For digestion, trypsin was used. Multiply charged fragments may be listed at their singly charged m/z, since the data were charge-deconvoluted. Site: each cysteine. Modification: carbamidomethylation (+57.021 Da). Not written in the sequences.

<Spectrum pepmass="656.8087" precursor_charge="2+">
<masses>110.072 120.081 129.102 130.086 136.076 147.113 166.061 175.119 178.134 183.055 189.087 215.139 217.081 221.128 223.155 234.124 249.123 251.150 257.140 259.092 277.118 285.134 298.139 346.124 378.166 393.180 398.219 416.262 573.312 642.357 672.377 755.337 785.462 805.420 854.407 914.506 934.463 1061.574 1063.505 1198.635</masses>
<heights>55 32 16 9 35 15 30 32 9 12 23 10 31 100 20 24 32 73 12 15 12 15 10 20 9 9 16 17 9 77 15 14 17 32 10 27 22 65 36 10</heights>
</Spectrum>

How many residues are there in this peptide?
11 residues in total.

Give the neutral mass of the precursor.
That works out to 1311.603 Da: (m/z − 1.00728) × 2.

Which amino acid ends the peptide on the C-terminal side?
It is lysine (K).

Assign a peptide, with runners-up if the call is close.
- SEELVAYQMDK 99%

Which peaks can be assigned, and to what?
147.113 -> y1 | 393.180 -> y3 | 755.337 -> y6 | 854.407 -> y7 | 217.081 -> b2 | 346.124 -> b3 | 129.102 -> y1-H2O | 130.086 -> y1-NH3 | 189.087 -> a2 | 136.076 -> imm Y

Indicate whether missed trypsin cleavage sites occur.
Missed cleavages: none.

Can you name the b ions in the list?
b2 and b3.